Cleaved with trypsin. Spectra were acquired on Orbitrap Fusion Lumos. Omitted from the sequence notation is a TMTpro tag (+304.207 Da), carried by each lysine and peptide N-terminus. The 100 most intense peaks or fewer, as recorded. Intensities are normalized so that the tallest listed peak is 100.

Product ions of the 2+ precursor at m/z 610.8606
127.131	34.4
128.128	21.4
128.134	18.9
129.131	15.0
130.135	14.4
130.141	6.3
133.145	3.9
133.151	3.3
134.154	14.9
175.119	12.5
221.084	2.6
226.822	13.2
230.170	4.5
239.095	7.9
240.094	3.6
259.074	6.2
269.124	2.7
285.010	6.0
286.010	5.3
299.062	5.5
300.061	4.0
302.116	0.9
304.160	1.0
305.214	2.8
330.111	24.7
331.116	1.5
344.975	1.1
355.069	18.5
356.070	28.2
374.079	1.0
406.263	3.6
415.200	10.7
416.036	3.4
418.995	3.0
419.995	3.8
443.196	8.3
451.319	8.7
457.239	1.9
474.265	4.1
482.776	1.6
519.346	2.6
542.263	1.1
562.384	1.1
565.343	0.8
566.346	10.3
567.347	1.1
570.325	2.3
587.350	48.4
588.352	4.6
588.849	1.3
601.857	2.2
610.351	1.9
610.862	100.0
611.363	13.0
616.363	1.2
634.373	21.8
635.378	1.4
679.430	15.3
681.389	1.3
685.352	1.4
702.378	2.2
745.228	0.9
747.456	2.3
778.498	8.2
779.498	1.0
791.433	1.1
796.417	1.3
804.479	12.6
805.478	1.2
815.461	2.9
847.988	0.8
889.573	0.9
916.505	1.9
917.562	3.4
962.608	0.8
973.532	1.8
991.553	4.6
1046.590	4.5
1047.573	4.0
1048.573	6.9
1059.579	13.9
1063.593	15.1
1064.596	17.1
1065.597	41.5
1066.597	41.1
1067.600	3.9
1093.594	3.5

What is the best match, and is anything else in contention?
  TIDLGLER (99%)

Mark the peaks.
tag reporter at 127.131 | tag reporter at 128.128 | tag reporter at 128.134 | tag reporter at 129.131 | tag reporter at 130.135 | tag reporter at 130.141 | tag reporter at 133.145 | tag reporter at 133.151 | tag reporter at 134.154 | y(1) at 175.119 | y(2) at 304.160 | whole tag at 305.214 | b(1) at 406.263 | y(4)-NH3 at 457.239 | y(4) at 474.265 | b(2) at 519.346 | y(5)-NH3 at 570.325 | y(5) at 587.350 | y(5) iso1 at 588.352 | prec-H2O 2+ at 601.857 | prec 2+ at 610.862 | prec 2+ iso1 at 611.363 | b(3)-H2O at 616.363 | b(3) at 634.373 | b(3) iso1 at 635.378 | y(6)-NH3 at 685.352 | y(6) at 702.378 | b(4) at 747.456 | b(5) at 804.479 | b(5) iso1 at 805.478 | y(7) at 815.461 | b(6) at 917.562

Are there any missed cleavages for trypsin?
It has none.

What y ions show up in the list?
y1, y2, y4, y5, y6 and y7.